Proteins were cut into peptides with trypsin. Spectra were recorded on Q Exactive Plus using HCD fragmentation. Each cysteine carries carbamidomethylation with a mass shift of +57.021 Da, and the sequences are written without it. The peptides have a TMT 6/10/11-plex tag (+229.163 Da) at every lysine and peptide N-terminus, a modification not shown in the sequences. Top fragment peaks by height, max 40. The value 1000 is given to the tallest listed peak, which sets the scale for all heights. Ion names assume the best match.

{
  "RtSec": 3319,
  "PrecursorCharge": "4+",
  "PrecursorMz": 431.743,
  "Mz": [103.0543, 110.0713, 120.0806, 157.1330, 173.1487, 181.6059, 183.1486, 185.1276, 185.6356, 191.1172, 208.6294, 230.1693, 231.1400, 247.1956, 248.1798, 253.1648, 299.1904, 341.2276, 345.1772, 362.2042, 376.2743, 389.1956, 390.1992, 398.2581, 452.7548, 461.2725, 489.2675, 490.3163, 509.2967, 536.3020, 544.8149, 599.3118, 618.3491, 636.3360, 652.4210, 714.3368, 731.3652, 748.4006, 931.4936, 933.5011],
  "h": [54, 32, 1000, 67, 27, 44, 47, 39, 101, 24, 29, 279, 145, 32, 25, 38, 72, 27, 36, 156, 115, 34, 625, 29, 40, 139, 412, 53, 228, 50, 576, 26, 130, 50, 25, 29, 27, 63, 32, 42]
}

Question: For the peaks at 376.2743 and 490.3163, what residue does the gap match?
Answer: The distance between the peaks is 114.0420, which fits the residue mass of asparagine (N), 114.0429.

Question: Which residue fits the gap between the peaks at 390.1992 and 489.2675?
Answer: The observed gap, 99.0683, agrees with the residue mass of valine (V), 99.0684.

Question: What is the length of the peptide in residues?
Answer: Length: 10 residues.

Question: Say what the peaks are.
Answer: imm. F at 120.0806; b(1) at 390.1992; y(7)^2 at 544.8149; b(2) at 489.2675; cleaved tag at 230.1693; y(6)^2 at 509.2967; a(1) at 362.2042; a(2) at 461.2725; y(8)^2 at 618.3491; y(1) at 376.2743; int AL-28 at 157.1330; y(4) at 748.4006; y(2) at 490.3163; b(3) at 636.3360; y(7)-17^2 at 536.3020; y(5)^2 at 452.7548; int AL at 185.1276; int ALR at 341.2276

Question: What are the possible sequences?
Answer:
1. CVFALREENK | 0.99

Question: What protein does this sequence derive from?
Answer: Acetyl-CoA carboxylase 1 (Acaca, Q5SWU9), residues 1008 to 1017.

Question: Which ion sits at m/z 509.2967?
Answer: mz=509.2967; ion=y(6)^2; description=the last 6 residues (LREENK), charge 2+